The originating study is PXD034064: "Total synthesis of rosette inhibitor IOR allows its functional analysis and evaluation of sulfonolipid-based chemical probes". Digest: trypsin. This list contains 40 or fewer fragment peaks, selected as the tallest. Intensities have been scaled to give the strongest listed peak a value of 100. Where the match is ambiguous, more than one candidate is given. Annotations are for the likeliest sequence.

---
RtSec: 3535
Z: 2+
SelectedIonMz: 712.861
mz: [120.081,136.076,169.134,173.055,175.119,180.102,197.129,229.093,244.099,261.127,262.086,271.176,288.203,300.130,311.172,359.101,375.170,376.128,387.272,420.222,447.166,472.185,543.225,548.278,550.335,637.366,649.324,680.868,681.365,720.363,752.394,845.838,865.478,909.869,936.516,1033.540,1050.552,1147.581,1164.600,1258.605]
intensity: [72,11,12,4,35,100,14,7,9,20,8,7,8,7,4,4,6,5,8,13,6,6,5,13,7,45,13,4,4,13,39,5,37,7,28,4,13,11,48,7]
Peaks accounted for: 136.076 is imm. Y; 175.119 is y1; 197.129 is b2-CH4SO; 229.093 is int(NN); 261.127 is b2; 262.086 is int(M(ox)N); 271.176 is y2-NH3; 288.203 is y2; 300.130 is int(NNA); 311.172 is b3-CH4SO; 375.170 is b3; 376.128 is int(M(ox)NN); 387.272 is y3; 447.166 is int(M(ox)NNA); 472.185 is b4-NH3; 543.225 is b5-NH3; 550.335 is y4; 637.366 is y5; 680.868 is prec-CH4SO++; 681.365 is prec-CH4SO++ isotope; 752.394 is y6; 865.478 is y7; 936.516 is y8; 1033.540 is y9-NH3; 1050.552 is y9; 1147.581 is y10-NH3; 1164.600 is y10
Suggested sequence: LM(ox)NNALDSYVIR
Confidence: confident
Modified residues: oxidation on M2
Cleavages seen: 10 of 11
Source protein: Propionyl-CoA carboxylase alpha chain, mitochondrial (PTSG_01139, F2U0X4)
Residues: 442-453
Protein's organism: Salpingoeca rosetta
Precursor neutral mass: 1423.707 Da